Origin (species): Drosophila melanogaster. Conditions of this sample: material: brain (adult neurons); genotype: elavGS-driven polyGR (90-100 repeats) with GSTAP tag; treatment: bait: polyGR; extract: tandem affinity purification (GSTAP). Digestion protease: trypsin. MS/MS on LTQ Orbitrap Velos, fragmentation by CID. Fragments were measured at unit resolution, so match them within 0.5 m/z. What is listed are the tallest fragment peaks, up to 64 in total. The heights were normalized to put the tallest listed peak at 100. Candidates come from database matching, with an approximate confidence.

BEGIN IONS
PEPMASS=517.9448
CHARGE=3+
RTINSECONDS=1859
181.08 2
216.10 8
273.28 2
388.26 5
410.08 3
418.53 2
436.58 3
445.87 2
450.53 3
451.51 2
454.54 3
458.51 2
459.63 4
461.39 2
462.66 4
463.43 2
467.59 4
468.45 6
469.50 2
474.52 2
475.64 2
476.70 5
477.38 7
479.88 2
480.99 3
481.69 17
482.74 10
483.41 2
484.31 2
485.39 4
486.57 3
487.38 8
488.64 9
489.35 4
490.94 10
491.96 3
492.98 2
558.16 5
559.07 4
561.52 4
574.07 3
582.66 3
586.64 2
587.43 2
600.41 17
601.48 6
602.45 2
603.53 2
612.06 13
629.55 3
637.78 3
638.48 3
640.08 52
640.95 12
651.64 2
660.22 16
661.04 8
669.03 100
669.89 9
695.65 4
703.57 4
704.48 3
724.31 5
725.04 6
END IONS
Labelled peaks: 388.26 is y4, 487.38 is y5, 600.41 is y6, 612.06 is y11++, 669.03 is y12++, 216.10 is b2, 660.22 is y12-H2O++ or y12-NH3++, 601.48 is y6 isotope
ID: SQNTNH[+57.0215]NVIVIGAK
Certainty: about even, 50%
Alternatives: [+57.0215]-SQNTNHNVIVIGAK (less likely, 10%)
The peaks do not settle the modification site.